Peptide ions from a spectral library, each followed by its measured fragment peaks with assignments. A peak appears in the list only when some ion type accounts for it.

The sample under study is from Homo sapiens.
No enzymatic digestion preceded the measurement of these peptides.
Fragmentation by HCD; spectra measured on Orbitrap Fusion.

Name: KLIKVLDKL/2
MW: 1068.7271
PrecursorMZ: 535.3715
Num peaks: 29
84.081 100 imm. K-NH3
86.096 25 imm. L/I
101.107 7 a1
224.176 5 b2-H2O
225.160 6 b2-NH3
242.186 14 b2
244.129 10 int DK
260.197 14 y2
337.260 6 b3-H2O
341.255 7 int IKV
355.270 8 b3
357.213 4 y3-H2O
375.224 7 y3
454.339 10 int LIKV
456.282 8 int KVLD
461.311 5 b8-NH3++
469.824 17 b8++
488.308 7 y4
526.366 10 parent-H2O++
526.860 16 parent-NH3++
569.366 7 y5-H2O
582.434 4 b5
587.376 7 y5
695.517 5 b6
697.460 11 y6-H2O
715.470 14 y6
810.544 23 b7
828.555 23 y7
941.638 14 y8
Confidence in the match: 0.99

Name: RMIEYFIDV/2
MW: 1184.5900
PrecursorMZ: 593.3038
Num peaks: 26
86.096 34 imm. L/I
118.086 20 y1
120.081 38 imm. F
136.076 17 imm. Y
215.103 7 y2-H2O
229.119 16 int ID
233.114 72 y2
271.123 6 b2-NH3
346.198 8 y3
376.188 5 int FID
401.234 6 b3
420.709 6 b6++
477.251 14 b7++
493.267 4 y4
502.282 8 a4
513.250 10 b4-NH3
530.277 41 b4
534.765 17 b8++
584.298 6 parent-H2O++
665.346 20 a5
693.340 61 b5
812.414 46 a6
840.409 100 b6
925.498 33 a7
953.493 97 b7
1068.520 46 b8
Confidence in the match: 0.99

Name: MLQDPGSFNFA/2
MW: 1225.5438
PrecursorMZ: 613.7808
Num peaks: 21
86.096 26 imm. L/I
101.071 7 imm. Q
120.081 100 imm. F
217.137 21 a2
234.124 6 int FN-CO
237.124 15 y2
242.114 6 int PGS
244.093 8 int QD
245.132 6 b2
262.119 9 int FN
373.190 8 b3
488.218 27 b4
498.235 6 y4
503.225 10 int PGSFN
711.316 6 b7-H2O
722.317 10 y7-NH3
729.325 15 b7
739.342 30 y7
854.368 7 y8
876.390 15 b8
990.437 38 b9
Confidence in the match: 0.99

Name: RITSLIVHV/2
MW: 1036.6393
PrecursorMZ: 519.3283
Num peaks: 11
86.096 74 imm. L/I
110.071 100 imm. H
237.135 10 y2-H2O
255.145 34 y2
460.788 13 b8++
543.362 14 a5
571.357 23 b5
656.446 25 a6
684.441 36 b6
755.514 34 a7
783.508 61 b7
Confidence in the match: 0.99

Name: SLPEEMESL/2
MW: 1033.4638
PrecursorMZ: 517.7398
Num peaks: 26
84.044 6 imm. E-H2O
86.096 95 imm. L/I
102.055 8 imm. E
104.053 7 imm. M
132.102 61 y1
173.128 100 a2
199.108 16 int PE-CO
201.124 41 b2
219.134 62 y2
227.103 33 int PE
261.091 6 int EM
330.166 7 y3-H2O
348.177 8 y3
356.146 53 int PEE
479.217 8 y4
487.186 17 int PEEM
538.252 6 b5-H2O
556.262 8 b5
616.229 23 int PEEME
687.302 13 b6
703.260 19 int PEEMES
798.334 13 b7-H2O
816.344 33 b7
834.355 40 y7
885.366 11 b8-H2O
903.376 14 b8
Confidence in the match: 0.99